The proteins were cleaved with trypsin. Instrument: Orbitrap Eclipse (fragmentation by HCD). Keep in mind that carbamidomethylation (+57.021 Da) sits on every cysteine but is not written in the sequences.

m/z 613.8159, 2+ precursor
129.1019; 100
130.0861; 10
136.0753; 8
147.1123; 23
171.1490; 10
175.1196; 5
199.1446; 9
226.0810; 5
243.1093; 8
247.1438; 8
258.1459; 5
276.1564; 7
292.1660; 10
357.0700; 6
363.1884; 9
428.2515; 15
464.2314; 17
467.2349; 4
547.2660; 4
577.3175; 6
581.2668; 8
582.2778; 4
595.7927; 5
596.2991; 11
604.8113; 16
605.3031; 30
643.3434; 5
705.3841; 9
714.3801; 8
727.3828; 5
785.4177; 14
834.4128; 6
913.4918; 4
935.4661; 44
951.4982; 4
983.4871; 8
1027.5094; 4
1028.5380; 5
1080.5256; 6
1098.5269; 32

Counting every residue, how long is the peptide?
10 residues in total.

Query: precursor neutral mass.
1225.617 Da, calculated as (m/z − 1.00728) × 2.

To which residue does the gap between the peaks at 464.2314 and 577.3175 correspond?
Gap 113.0861: leucine or isoleucine (L/I), residue mass 113.0841.

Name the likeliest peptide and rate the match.
#1 KYTEQITSEK | high, 99%

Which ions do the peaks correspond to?
129.1019 is y1-18, 130.0861 is y1-17, 136.0753 is Imm-Y, 147.1123 is y1, 258.1459 is y2-18, 276.1564 is y2, 292.1660 is b2, 363.1884 is y3, 464.2314 is y4, 467.2349 is b8-18(2+), 577.3175 is y5, 604.8113 is prec-18(2+), 605.3031 is prec-17(2+), 705.3841 is y6, 834.4128 is y7, 935.4661 is y8, 1080.5256 is b9, 1098.5269 is y9

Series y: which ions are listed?
y1, y2, y3, y4, y5, y6, y7, y8 and y9.